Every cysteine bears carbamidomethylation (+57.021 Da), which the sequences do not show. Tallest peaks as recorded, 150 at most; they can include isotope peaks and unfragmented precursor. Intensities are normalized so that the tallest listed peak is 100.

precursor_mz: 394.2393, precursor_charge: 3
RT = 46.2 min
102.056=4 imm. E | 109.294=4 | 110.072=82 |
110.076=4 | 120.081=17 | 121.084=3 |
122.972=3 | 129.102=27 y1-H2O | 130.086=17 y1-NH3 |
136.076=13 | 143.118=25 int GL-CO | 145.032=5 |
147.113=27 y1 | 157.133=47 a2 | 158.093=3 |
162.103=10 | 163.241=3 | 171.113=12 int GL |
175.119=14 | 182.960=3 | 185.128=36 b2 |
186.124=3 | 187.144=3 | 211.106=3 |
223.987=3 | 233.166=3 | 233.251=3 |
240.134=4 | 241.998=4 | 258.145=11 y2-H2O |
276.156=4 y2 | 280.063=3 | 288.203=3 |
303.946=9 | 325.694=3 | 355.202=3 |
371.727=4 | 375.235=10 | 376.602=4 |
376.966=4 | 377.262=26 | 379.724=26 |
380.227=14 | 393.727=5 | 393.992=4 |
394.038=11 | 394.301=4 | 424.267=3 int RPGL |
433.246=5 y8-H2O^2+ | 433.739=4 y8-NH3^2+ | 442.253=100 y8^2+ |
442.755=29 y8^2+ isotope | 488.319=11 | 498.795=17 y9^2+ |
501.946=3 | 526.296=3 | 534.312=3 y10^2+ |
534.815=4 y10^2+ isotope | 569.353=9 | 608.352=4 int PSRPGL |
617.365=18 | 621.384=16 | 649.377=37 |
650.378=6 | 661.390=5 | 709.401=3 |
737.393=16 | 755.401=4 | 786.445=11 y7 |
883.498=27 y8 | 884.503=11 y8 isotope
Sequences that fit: {"LALPSRPGLEK": 0.99}
Elemental formula: C53H93N15O15 | Precursor mass error: -1.3 ppm | Backbone bonds with an ion: 6 of 10 | Measured neutral mass: 1179.696 Da | Order taken from the database: S5-L9

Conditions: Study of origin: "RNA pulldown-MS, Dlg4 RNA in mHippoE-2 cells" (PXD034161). In terms of species, the sample is from Mus musculus. The study seeks RNA-binding proteins that prefer m6A-modified RNA, using a biotinylated RNA bait from a known m6A site in the Dlg4 (PSD-95) mRNA 3'-UTR. Lysates of a mouse hippocampal cell line were pulled down with m6A-RNA, unmodified A-RNA or no RNA, and the eluates were compared by proteomics. Conditions of this sample: strain: mHippoE-2; material: hippocampal cell line lysate; extract: RNA pulldown, streptavidin-agarose, biotin elution. Protein digestion was performed with trypsin. Analysis was carried out on Q Exactive HF.